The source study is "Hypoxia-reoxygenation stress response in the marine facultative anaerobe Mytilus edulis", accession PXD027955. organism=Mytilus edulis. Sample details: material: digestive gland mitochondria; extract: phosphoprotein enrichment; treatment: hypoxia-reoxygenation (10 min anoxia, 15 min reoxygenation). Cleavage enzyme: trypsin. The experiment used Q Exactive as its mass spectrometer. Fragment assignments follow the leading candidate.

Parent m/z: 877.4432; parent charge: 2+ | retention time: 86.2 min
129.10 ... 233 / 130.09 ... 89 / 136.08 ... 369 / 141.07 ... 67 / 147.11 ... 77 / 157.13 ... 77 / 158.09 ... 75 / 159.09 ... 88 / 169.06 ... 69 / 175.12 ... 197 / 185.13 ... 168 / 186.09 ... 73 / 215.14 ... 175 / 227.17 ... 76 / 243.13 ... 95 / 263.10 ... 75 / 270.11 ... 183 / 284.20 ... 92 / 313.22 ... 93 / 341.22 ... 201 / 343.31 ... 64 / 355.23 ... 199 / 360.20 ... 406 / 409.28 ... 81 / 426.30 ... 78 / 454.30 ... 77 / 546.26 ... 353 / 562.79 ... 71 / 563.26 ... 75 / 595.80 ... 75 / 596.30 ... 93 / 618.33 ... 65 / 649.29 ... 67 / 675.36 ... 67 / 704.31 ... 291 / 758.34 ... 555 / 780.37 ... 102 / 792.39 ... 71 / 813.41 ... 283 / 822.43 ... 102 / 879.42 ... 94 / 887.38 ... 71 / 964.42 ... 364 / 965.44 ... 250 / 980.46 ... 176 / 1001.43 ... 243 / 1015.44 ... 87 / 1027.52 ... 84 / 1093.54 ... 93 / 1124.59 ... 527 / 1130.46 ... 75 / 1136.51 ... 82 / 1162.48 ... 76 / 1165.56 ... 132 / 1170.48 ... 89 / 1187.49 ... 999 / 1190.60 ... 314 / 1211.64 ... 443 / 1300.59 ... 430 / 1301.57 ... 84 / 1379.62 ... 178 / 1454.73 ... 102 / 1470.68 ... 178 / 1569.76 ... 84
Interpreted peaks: y1 +R (175.12) | y3 +GQ (360.20) | y5 +AD (546.26) | y7 +PD (758.34) | y8 +E (887.38) | y9 +N (1001.43) | y10 +E (1130.46) | y11 +G (1187.49) | y14 +GLI (1470.68) | y15 +V (1569.76) | b2 +LA (185.13) | b3 +V (284.20) | b4 +G (341.22) | b5 +L (454.30) | y1-NH3 (158.09) | b12-H2O (1190.60) | a2 (157.13) | a4 (313.22) | a5 (426.30) | GQ internal (186.09) | LI internal (227.17)
Shortlist: {"LAVGLIGENEPDADGQR": "99%"}
Formula: C73H120N22O28
Theoretical neutral mass: 1752.8642 Da
Mass error: +4.3 ppm
Intensity explained: 41%
Species: Mytilus edulis
Order taken from the database: L1-A2, P11-D12, A13-D14, G15-Q16